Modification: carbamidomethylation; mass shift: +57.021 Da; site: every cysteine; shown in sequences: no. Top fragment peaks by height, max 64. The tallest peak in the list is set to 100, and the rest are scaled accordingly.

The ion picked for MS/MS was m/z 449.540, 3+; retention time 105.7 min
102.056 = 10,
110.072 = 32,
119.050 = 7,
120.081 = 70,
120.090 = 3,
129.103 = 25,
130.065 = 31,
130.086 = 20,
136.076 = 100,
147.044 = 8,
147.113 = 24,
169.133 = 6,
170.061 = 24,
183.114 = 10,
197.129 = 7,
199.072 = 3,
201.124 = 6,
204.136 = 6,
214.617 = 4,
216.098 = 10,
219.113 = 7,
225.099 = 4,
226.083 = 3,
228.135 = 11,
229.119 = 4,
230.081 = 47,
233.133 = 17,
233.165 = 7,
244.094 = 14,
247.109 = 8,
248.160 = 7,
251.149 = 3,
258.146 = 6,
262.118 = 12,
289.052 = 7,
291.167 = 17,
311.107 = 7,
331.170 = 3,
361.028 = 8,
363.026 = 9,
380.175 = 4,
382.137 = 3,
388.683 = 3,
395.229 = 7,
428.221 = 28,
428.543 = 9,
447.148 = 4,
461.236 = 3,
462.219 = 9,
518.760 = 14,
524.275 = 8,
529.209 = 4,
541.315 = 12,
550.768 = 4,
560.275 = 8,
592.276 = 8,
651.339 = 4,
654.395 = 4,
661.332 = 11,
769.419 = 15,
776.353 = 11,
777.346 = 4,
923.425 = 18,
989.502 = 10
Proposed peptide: YM(ox)IFDHEFTK (prob. 99%)
Intensity explained: 51%
Cleavages seen: 9 of 9
Observed mass: 1345.598 Da
Peak assignments: Y immonium (136.08), F immonium (120.08), H immonium (110.07), y1-H2O (129.10), y1 (147.11), y1-NH3 (130.09), y7 (923.43), y8++ (518.76), y5 (661.33), y6 (776.35), E immonium (102.06), y7++ (462.22), y9++ (592.28), b2-CH4SO (247.11), y9-CH4SO++ (560.28), y4 (524.28), b2 (311.11), y3 (395.23), y2 (248.16), y6-NH3++ (380.18), int FDHE (529.21), y5++ (331.17), y6++ (388.68), int DHE (382.14)

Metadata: Taxon: Homo sapiens. Recorded for this sample: method: Q Exactive, LC-MS/MS. Fragmentation type: HCD.